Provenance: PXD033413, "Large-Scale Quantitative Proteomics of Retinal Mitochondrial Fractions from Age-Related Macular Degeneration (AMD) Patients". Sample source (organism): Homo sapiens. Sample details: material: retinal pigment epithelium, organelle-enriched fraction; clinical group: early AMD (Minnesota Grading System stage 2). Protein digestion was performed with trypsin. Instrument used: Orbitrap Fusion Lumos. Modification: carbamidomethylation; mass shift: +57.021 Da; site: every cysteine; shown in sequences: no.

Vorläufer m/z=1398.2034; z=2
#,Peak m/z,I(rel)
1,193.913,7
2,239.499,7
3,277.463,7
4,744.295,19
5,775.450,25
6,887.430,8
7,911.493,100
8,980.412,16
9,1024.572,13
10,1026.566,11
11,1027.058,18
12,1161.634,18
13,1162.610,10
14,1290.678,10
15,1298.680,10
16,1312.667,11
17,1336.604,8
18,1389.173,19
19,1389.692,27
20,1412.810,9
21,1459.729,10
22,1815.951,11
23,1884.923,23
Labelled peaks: 911.49 = y8, 1024.57 = y9, 1161.63 = y10, 1298.68 = y11, 1815.95 = y15, 1026.57 = y17++, 744.30 = b7, 980.41 = b9, 1884.92 = b16, 1389.17 = parent-H2O++, 1389.69 = parent-NH3++
Sequence: GCGPEKDHVYLQLHHLPPEQLATR
Assignment confidence: probable
PTMs: only the fixed ones
Cleavages seen: 6 of 23
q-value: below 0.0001
Protein's organism: Homo sapiens
Observed mass: 2794.392 Da